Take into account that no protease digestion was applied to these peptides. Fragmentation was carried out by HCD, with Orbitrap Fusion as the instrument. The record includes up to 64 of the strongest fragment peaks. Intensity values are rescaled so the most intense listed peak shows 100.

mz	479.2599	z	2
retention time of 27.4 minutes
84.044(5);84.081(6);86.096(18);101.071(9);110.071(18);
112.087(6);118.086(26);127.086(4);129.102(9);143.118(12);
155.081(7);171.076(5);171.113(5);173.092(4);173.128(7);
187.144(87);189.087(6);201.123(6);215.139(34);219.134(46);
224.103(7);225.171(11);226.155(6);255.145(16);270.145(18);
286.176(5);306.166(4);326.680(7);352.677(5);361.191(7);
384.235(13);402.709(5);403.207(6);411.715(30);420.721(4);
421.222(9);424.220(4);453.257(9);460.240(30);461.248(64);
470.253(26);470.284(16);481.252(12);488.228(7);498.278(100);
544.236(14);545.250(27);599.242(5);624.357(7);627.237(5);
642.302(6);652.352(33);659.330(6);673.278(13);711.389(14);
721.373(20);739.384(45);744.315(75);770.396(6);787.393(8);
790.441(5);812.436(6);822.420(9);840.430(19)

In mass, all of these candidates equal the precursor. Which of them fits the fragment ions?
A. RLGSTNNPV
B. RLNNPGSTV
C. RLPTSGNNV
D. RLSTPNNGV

Candidate B.

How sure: confident
Identified fragments: L/I immonium = 86.096 | R-NH3 immonium = 112.087 | y1 = 118.086 | int PG-CO = 127.086 | int PG = 155.081 | int ST-H2O = 171.076 | int ST = 189.087 | y2-H2O = 201.123 | y2 = 219.134 | y3 = 306.166 | b6²⁺ = 326.680 | b7-H2O²⁺ = 361.191 | b3 = 384.235 | b8-H2O²⁺ = 411.715 | b8²⁺ = 420.721 | y5 = 460.240 | p-H2O²⁺ = 470.253 | a4 = 470.284 | b4-NH3 = 481.252 | b4 = 498.278 | a6 = 624.357 | b6 = 652.352 | a7 = 711.389 | b7-H2O = 721.373 | b7 = 739.384 | a8 = 812.436 | b8-H2O = 822.420 | b8 = 840.430
Probable co-eluting peptide: TLAESSDHV, 2+, precursor 479.73. Ions: b2 = 215.139 | y2 = 255.145 | b3 = 286.176 | y5 = 544.236 | y6 = 673.278 | y7 = 744.315